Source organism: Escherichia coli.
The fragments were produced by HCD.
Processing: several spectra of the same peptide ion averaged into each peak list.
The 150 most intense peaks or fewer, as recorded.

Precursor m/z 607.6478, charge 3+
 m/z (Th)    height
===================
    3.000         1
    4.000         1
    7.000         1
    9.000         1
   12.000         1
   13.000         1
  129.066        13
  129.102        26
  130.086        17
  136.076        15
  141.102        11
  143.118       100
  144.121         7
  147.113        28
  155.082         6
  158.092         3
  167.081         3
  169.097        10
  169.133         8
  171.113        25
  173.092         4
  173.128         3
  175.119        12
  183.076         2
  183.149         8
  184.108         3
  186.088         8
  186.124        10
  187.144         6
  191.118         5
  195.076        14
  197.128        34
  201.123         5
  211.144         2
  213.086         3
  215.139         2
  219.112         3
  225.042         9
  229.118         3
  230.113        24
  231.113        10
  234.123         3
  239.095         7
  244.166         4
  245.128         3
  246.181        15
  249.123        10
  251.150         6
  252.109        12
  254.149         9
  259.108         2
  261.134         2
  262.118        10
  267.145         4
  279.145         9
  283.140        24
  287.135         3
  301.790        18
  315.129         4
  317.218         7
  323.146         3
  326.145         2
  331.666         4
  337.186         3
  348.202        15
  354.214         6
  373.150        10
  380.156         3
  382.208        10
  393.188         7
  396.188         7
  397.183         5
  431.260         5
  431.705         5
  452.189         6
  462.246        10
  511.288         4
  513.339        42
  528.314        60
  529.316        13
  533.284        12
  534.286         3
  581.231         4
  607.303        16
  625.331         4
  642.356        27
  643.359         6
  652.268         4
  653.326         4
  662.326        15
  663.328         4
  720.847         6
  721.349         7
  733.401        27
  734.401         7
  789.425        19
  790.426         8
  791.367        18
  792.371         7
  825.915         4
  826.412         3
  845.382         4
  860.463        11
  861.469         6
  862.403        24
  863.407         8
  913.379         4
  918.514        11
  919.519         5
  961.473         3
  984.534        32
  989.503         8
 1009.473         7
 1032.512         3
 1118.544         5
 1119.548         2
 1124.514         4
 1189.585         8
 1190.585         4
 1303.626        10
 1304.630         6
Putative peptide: AVPIHNAEEAFNPNAVK
ID confidence: firm
Modifications: none; Molecular formula: C81H125N23O25; Calculated monoisotopic mass: 1819.9217 Da; Share of listed intensity explained: 48%; Bonds covered: 14 of 16; Species: Escherichia coli; Stretches of unproven order: A1-V2, P3-I4
Peak annotations: 129.102 = y1-H2O+, 130.086 = y1-NH3+, 143.118 = a2+, 144.121 = a2+ isotope, 147.113 = y1+, 171.113 = b2+, 246.181 = y2+, 283.140 = int(PNA), 315.129 = int(NAE), 317.218 = y3+, 323.146 = int(HNA), 326.145 = int(NPN), 348.202 = int(PIH), 382.208 = int(PNAV), 397.183 = int(NPNA), 431.260 = y4+, 452.189 = int(HNAE), 462.246 = int(PIHN), 511.288 = y5-NH3+, 528.314 = y5+, 529.316 = y5+ isotope, 533.284 = int(PIHNA), 534.286 = int(PIHNA) isotope, 625.331 = y6-NH3+, 642.356 = y6+, 643.359 = y6+ isotope, 662.326 = int(PIHNAE), 663.328 = int(PIHNAE) isotope, 720.847 = y13++, 721.349 = y13++ isotope, 789.425 = y7+, 790.426 = y7+ isotope, 825.915 = y15++, 826.412 = y15++ isotope, 860.463 = y8+, 861.469 = y8+ isotope, 961.473 = b9+, 989.503 = y9+, 1032.512 = b10+, 1118.544 = y10+, 1119.548 = y10+ isotope, 1189.585 = y11+, 1190.585 = y11+ isotope, 1303.626 = y12+, 1304.630 = y12+ isotope